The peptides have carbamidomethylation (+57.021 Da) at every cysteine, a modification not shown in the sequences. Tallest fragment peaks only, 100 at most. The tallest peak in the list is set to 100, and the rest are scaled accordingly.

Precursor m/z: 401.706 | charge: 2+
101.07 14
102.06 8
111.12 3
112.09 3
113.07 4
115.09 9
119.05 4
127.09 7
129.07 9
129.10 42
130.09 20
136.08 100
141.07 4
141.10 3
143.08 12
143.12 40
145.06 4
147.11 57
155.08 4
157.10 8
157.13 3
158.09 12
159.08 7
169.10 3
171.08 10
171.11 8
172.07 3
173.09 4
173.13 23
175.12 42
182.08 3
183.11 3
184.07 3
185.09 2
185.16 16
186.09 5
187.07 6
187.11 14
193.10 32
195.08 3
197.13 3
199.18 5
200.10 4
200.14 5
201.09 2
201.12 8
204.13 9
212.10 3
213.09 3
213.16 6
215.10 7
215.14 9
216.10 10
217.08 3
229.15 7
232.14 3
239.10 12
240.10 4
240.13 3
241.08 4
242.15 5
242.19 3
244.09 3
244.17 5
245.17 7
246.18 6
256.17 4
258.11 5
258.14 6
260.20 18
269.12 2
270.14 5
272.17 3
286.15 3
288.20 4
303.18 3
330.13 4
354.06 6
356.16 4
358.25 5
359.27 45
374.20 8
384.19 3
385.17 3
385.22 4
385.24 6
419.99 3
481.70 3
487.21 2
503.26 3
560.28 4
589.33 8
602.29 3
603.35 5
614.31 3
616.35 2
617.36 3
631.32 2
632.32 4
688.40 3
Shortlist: {"QEAGELR": "60%"}
Neutral mass: 801.397 Da
Fragment matches: y1+ (175.12) | y2+ (288.20) | b2+ (258.11) | y1-NH3+ (158.09) | b2-H2O+ (240.10) | b2-NH3+ (241.08) | a1+ (101.07) | E immonium (102.06) | R-NH3 immonium (112.09)

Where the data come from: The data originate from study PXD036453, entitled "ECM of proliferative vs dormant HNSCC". The study covers Homo sapiens and Mus musculus. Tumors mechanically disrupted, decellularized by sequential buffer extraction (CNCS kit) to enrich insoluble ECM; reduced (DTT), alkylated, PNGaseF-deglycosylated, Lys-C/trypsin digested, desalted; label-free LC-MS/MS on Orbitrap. Sample conditions: strain: HEp3; material: tumor xenograft; health: head and neck squamous cell carcinoma; tumor state: dormant; extract: decellularized ECM-enriched insoluble fraction. For digestion, trypsin was used. Tandem mass spectra were obtained on LTQ Orbitrap Velos.